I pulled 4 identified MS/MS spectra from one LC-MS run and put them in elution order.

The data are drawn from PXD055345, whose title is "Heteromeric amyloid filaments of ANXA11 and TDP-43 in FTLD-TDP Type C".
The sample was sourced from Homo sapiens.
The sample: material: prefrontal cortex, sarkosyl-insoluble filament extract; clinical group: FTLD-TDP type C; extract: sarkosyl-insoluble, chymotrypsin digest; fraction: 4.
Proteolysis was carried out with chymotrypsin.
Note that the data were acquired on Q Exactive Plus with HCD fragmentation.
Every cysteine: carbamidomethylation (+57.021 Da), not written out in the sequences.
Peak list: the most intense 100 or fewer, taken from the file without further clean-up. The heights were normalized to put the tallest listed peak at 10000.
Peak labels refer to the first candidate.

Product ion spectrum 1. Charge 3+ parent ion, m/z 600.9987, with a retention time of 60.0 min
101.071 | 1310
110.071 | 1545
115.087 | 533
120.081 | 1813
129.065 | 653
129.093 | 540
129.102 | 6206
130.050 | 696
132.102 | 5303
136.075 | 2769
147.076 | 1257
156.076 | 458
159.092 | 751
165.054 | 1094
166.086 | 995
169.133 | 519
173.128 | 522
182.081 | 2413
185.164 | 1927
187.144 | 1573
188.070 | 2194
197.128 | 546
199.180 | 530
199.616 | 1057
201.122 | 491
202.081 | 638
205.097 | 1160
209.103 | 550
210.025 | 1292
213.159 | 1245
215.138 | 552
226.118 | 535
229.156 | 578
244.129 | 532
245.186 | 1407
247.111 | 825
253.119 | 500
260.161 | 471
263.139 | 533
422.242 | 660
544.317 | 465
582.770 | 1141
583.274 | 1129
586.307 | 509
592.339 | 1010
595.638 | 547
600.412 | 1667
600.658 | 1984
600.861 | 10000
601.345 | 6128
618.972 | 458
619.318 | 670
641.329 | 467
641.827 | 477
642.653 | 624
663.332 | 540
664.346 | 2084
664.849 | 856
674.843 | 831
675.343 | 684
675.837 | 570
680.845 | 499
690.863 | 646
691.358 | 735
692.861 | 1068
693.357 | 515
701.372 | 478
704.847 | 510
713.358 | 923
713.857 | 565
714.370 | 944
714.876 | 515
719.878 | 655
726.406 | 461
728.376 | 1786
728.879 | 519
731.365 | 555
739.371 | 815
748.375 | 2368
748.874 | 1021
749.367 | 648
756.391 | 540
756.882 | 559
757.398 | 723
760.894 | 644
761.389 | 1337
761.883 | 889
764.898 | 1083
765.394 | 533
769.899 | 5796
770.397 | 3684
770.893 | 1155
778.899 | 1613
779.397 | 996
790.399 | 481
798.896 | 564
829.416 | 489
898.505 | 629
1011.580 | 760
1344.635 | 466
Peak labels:
* 769.899 = b16-H2O 2+
* 132.102 = y1
* 770.397 = b16-H2O 2+ isotope
* 664.346 = b13 2+
* 185.164 = a2
* 728.376 = b15 2+
* 778.899 = b16 2+
* 245.186 = y2
* 213.159 = b2
* 770.893 = b16-H2O 2+ 2nd isotope
* 692.861 = b14 2+
* 779.397 = b16 2+ isotope
* 664.849 = b13 2+ isotope
* 1011.580 = b10
* 719.878 = b15-NH3 2+
* 898.505 = b9
* 728.879 = b15 2+ isotope
* 693.357 = b14 2+ isotope
* 790.399 = y8
Leading candidate: IVDGRGKATISNDGATIL, 90%
PTMs: none; Taxon: Homo sapiens; Precursor neutral mass: 1799.974 Da

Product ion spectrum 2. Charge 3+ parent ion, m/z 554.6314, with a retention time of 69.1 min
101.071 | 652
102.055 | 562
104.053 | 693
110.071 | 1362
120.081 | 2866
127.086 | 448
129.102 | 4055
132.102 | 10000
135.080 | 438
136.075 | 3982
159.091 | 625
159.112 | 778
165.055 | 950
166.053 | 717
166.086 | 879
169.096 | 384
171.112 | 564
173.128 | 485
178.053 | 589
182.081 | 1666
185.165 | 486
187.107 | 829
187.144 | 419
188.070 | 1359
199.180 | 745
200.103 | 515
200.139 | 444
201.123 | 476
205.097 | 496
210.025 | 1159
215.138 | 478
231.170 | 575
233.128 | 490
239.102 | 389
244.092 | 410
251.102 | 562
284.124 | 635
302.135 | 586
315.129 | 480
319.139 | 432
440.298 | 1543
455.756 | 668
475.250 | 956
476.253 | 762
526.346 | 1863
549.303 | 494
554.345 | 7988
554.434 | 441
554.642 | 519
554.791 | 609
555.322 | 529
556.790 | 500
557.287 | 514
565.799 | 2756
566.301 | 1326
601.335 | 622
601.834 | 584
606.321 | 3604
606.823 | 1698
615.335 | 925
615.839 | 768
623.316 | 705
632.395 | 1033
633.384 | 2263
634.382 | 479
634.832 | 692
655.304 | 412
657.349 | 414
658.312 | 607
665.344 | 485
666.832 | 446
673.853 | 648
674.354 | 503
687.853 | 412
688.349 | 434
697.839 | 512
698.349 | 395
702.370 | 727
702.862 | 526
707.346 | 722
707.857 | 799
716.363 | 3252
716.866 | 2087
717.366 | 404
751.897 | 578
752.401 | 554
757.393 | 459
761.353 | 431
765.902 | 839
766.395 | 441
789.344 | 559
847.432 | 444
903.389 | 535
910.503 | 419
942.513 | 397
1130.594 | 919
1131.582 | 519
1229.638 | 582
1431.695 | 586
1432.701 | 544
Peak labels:
* 132.102 = y1
* 136.075 = immonium Y
* 606.321 = b11 2+
* 716.363 = b13 2+
* 716.866 = b13 2+ isotope
* 606.823 = b11 2+ isotope
* 765.902 = b14 2+
* 187.107 = b2
* 707.857 = b13-NH3 2+
* 159.112 = a2
* 101.071 = immonium Q
* 284.124 = b3-H2O
* 302.135 = b3
* 231.170 = y2
* 315.129 = internal-AQD
* 688.349 = b12 2+ isotope
* 687.853 = b12 2+
* 717.366 = b13 2+ 2nd isotope
* 169.096 = b2-H2O
Leading candidate: VSDPKRTIAQDYGVL, 90%
PTMs: none; Taxon: Homo sapiens; Precursor neutral mass: 1660.872 Da

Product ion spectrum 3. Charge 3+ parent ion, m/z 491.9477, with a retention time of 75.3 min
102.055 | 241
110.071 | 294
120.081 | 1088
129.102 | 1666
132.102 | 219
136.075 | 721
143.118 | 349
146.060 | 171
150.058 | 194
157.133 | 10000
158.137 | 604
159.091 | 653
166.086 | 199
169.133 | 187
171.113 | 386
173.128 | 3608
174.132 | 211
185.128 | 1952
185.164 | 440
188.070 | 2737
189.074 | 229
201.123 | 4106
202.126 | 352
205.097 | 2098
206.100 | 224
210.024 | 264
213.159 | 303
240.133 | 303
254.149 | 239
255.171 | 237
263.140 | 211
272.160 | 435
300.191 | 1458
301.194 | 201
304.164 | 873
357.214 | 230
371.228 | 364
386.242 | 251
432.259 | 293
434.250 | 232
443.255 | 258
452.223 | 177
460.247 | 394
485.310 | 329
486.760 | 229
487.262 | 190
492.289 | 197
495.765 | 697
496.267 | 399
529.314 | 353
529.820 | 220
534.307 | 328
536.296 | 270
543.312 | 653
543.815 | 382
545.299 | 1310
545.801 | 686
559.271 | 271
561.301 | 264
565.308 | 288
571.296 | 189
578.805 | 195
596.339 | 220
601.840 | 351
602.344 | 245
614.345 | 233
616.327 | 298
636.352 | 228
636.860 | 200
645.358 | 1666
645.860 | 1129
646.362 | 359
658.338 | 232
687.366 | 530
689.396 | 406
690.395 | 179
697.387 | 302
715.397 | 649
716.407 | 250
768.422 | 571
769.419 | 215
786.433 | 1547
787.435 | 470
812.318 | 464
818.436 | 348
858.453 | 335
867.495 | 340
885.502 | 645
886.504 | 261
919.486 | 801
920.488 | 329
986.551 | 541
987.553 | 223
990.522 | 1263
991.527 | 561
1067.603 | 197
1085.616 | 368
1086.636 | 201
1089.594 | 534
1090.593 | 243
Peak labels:
* 157.133 = a2
* 201.123 = internal-IS
* 173.128 = internal-IS-CO
* 205.097 = y1
* 185.128 = b2
* 645.358 = y11 2+
* 300.191 = internal-SLV
* 545.299 = y9 2+
* 990.522 = y8
* 645.860 = y11 2+ isotope
* 304.164 = y2
* 919.486 = y7
* 495.765 = y8 2+
* 545.801 = y9 2+ isotope
* 159.091 = immonium W
* 158.137 = a2 isotope
* 991.527 = y8 isotope
* 1089.594 = y9
* 185.164 = internal-LV-CO
* 272.160 = b3
* 689.396 = y5
* 496.267 = y8 2+ isotope
* 460.247 = y7 2+
* 171.113 = internal-VA
* 371.228 = internal-SLVA
* 646.362 = y11 2+ 2nd isotope
* 202.126 = internal-IS isotope
* 601.840 = y10 2+
* 143.118 = internal-VA-CO
* 818.436 = y6
* 485.310 = internal-KEKV
* 920.488 = y7 isotope
* 213.159 = internal-LV
* 432.259 = y3
* 536.296 = y9-H2O 2+
* 561.301 = y4
* 602.344 = y10 2+ isotope
* 1090.593 = y9 isotope
* 102.055 = immonium E
* 254.149 = b3-H2O
* 357.214 = internal-EKV
* 486.760 = y8-H2O 2+
* 636.352 = y11-H2O 2+
* 206.100 = y1 isotope
* 174.132 = internal-IS-CO isotope
* 301.194 = internal-SLV isotope
* 636.860 = y11-H2O 2+ isotope
* 487.262 = y8-H2O 2+ isotope
* 690.395 = y5 isotope
Leading candidate: AISLVATEKEKVW, 99%
PTMs: none; Taxon: Homo sapiens; Precursor neutral mass: 1472.821 Da

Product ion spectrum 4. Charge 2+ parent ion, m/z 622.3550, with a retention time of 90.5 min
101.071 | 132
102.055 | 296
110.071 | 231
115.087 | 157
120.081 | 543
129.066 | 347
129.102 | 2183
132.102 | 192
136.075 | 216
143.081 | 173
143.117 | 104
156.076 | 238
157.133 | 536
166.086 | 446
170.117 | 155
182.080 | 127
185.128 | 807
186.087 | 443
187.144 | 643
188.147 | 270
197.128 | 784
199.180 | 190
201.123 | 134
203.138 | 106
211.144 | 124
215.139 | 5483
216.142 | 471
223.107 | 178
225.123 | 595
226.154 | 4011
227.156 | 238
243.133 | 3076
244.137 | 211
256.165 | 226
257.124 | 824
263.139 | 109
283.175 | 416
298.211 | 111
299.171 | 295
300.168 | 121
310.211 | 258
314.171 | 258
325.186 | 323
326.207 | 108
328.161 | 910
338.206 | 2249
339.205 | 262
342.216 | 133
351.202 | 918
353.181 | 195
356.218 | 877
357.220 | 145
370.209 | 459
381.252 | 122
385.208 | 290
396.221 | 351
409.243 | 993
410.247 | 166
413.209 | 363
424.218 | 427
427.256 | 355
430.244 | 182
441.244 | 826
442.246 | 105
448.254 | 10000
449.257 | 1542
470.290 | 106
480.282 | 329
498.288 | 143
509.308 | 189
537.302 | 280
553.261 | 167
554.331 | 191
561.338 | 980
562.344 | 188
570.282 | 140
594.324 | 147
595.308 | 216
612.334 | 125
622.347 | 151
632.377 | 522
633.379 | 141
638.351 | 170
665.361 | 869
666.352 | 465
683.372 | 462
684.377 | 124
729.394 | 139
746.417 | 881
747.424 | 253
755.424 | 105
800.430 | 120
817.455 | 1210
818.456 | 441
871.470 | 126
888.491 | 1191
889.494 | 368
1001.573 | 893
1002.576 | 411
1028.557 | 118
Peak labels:
* 448.254 = y4
* 215.139 = a2
* 226.154 = internal-PK
* 243.133 = b2
* 338.206 = b3-H2O
* 449.257 = y4 isotope
* 817.455 = y8
* 888.491 = y9
* 409.243 = b4-H2O
* 561.338 = y5
* 351.202 = y3
* 328.161 = internal-AANA
* 1001.573 = y10
* 746.417 = y7
* 356.218 = b3
* 665.361 = b7-H2O
* 257.124 = internal-AAN
* 185.128 = internal-LA
* 225.123 = b2-H2O
* 120.081 = immonium F
* 157.133 = internal-LA-CO
* 632.377 = y6
* 216.142 = a2 isotope
* 683.372 = b7
* 370.209 = internal-LAAN
* 166.086 = y1
* 186.087 = internal-AN
* 818.456 = y8 isotope
* 283.175 = internal-PKG
* 1002.576 = y10 isotope
* 889.494 = y9 isotope
* 427.256 = b4
* 396.221 = internal-NAIP
* 480.282 = b5-H2O
* 102.055 = a1
* 299.171 = internal-NAI
* 747.424 = y7 isotope
* 227.156 = internal-PK isotope
* 256.165 = internal-LAA
* 595.308 = b6-NH3
* 244.137 = b2 isotope
* 562.344 = y5 isotope
* 430.244 = y4-H2O
* 223.107 = y2
* 143.081 = internal-AA
* 410.247 = b4-H2O isotope
* 115.087 = internal-AA-CO
* 594.324 = b6-H2O
* 357.220 = b3 isotope
* 498.288 = b5
* 633.379 = y6 isotope
* 729.394 = y7-NH3
* 871.470 = y9-NH3
* 612.334 = b6
* 211.144 = internal-IP
* 684.377 = b7 isotope
* 800.430 = y8-NH3
* 298.211 = internal-ILA
Leading candidate: EILAANAIPKGF, 99%
PTMs: none; Taxon: Homo sapiens; Precursor neutral mass: 1242.695 Da